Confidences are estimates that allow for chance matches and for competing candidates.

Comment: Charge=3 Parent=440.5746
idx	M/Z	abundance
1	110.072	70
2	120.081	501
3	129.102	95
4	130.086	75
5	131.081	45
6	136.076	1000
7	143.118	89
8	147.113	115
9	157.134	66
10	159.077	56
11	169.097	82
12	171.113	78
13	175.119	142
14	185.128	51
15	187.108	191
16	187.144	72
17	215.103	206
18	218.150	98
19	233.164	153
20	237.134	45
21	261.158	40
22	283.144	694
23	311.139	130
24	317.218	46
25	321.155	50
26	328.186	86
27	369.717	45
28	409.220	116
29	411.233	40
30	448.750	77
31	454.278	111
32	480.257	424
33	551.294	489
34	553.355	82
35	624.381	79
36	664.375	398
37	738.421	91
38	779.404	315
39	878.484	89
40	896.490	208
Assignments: 147.113 y(1)+ | 218.150 y(2)+ | 317.218 y(3)+ | 454.278 y(4)+ | 624.381 y(6)+ | 738.421 y(7)+ | 369.717 y(7)++ | 896.490 y(9)+ | 448.750 y(9)++ | 311.139 b(2)+ | 129.102 y(1)-H2O+ | 130.086 y(1)-NH3+ | 411.233 y(8)-H2O++ | 878.484 y(9)-H2O+ | 283.144 a(2)+ | 131.081 internal GT-CO | 143.118 internal IG-CO | 159.077 internal GT | 171.113 internal IG | 233.164 internal FI-CO | 237.134 internal VH | 261.158 internal FI | 110.072 Imm-H | 120.081 Imm-F | 136.076 Imm-Y
What it could be:
- YFIGTNAVHVAK: 0.99
Modifications: none
Molecular formula: C62H94N16O16
Monoisotopic mass: 1318.7034 Da
Organism: Nematostella vectensis
Observed mass: 1318.702 Da
Order taken from the database: Y1-F2, G4-T5, A7-V8

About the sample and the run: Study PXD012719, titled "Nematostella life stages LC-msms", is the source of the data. Sample organism: Nematostella vectensis. Proteins were subjected to digestion with trypsin. Recorded on Q Exactive. Charge deconvolution was applied to those fragments whose charge was readable.